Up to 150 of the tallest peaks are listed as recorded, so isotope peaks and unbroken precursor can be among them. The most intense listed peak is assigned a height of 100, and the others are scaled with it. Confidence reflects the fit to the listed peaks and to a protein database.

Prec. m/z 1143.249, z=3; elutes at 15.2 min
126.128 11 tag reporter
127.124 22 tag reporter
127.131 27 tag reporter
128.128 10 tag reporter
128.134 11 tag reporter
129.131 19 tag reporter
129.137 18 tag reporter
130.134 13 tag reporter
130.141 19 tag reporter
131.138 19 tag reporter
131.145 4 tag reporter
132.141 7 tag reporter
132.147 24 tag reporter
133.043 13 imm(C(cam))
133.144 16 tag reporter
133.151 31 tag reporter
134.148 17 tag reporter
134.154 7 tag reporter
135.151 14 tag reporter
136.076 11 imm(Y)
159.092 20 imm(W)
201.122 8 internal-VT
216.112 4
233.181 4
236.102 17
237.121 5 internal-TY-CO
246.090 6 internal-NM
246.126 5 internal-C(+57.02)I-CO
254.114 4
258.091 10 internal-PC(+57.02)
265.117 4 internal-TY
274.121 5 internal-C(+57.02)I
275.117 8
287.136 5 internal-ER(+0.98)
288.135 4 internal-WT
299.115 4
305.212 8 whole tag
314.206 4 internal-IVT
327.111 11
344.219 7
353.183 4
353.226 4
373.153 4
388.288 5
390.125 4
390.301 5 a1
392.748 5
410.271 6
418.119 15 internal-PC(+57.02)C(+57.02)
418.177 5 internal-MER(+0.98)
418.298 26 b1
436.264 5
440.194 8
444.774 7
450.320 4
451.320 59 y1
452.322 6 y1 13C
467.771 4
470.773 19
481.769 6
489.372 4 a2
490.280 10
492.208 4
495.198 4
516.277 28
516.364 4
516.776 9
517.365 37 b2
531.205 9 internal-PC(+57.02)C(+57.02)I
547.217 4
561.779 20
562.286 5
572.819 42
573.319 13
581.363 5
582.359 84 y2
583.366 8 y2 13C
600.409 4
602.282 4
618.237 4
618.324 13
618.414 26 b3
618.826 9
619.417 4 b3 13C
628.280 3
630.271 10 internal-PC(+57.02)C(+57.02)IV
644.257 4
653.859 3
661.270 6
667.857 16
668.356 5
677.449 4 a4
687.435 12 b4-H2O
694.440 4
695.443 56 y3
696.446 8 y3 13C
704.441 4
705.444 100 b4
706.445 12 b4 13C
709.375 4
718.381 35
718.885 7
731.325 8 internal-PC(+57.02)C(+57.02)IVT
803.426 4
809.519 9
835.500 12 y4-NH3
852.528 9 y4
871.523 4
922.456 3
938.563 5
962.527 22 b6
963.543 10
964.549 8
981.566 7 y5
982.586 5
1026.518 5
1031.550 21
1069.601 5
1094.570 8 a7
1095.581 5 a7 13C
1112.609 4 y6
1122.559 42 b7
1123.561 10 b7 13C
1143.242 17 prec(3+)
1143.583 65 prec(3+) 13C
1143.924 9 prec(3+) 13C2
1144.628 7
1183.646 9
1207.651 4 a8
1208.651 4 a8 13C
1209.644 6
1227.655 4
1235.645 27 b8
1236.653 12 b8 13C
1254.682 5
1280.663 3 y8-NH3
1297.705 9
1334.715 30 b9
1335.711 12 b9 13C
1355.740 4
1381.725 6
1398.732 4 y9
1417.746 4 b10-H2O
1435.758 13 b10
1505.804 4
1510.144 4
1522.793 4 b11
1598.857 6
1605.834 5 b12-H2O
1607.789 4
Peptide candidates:
- (+304.21)-LVTSPC(+57.02)C(+57.02)IVTSTYGWTANMER(+0.98)IMK(+304.21) | 0.90
Mods: a TMTpro tag on the N-terminus, carbamidomethylation on C6, carbamidomethylation on C7, citrullination on R21 and a TMTpro tag on K24
Backbone bonds with an ion: 17 of 23
From protein: Heat shock protein HSP 90-alpha (HSP90AA1, P07900)
Protein positions: 592-615
Order taken from the database: P5-C6, T12-W15, T16-N18

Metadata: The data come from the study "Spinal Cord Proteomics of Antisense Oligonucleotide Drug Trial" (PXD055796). The material is from Homo sapiens. Recorded for this sample: run type: fraction series; material: spinal cord tissue; extract: high-pH reversed-phase peptide fraction; fraction: 25. Cleavage enzyme: trypsin. MS/MS on Orbitrap Astral, fragmentation by HCD.